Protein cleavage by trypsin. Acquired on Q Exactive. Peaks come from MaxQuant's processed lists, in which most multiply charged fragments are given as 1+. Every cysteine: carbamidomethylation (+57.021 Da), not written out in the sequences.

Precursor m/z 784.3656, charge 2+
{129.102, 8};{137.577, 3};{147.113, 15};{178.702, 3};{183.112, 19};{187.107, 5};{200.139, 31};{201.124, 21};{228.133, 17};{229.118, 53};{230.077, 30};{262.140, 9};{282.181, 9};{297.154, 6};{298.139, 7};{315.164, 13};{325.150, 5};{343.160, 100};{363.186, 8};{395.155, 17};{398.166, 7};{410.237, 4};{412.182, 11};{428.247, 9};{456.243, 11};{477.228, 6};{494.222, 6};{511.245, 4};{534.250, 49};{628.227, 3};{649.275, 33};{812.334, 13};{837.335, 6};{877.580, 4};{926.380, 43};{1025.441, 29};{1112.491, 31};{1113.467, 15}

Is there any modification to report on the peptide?
None to report.

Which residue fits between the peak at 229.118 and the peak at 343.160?
Peak-to-peak difference 114.042; matches asparagine (N), residue mass 114.043.

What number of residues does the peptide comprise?
14 amino acid residues.

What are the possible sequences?
IDNLSVNYDGNTDK
Probability correct: 0.99
Alternative assignments: -

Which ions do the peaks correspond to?
129.102 [y1-H2O] | 147.113 [y1] | 187.107 [internal-SV] | 200.139 [internal-NL-CO] | 201.124 [a2] | 228.133 [internal-NL] | 229.118 [b2] | 230.077 [internal-DN] | 262.140 [y2] | 315.164 [a3] | 325.150 [b3-H2O] | 343.160 [b3] | 363.186 [y3] | 398.166 [y7-NH3++] | 428.247 [a4] | 456.243 [b4] | 477.228 [y4] | 534.250 [y5] | 649.275 [y6] | 812.334 [y7] | 926.380 [y8] | 1025.441 [y9] | 1112.491 [y10]

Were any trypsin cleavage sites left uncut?
Missed sites: 0.